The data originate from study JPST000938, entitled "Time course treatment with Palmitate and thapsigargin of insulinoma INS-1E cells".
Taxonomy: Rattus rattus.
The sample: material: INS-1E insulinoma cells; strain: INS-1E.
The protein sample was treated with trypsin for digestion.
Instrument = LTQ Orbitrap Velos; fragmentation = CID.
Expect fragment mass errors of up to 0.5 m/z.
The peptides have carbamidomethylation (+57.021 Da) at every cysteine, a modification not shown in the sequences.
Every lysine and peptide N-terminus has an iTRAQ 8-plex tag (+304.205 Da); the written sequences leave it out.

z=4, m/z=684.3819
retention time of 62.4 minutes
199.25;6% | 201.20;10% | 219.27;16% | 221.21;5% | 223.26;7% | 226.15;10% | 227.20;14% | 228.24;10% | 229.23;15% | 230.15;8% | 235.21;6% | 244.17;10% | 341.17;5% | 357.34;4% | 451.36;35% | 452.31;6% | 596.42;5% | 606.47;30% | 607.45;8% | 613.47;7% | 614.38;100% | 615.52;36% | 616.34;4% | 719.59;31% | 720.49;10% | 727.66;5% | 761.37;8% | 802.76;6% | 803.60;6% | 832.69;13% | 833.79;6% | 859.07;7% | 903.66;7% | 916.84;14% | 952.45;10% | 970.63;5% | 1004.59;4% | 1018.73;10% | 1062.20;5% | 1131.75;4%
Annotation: y_2+ (614.38), y_2+ iso1 (615.52), y_1+ (451.36), b_4+ (719.59), b_3+ (606.47), y_13++ (916.84), b_5+ (832.69), b_7+ (1018.73), y_14++ (952.45), b_4+ iso1 (720.49), y_1++ (226.15), b_3+ iso1 (607.45), y_12++ (859.07), b_6+ (903.66), b_5+ iso1 (833.79), y_11++ (802.76), y_1+ iso1 (452.31), y_5+ (970.63), y_2-H2O+ (596.42), y_3+ (727.66), b_16++ (1004.59), b_8+ (1131.75)
Plausible peptides:
1) TTVLLADINDFGTVNEIYK (0.99)
Modifications: only the fixed ones
Precursor error: -2.4 ppm
Matched intensity: 71%
Bonds covered: 10 of 18
Observed mass: 2733.498 Da
Stretches of unproven order: T1-V3, N9-V14, N15-E16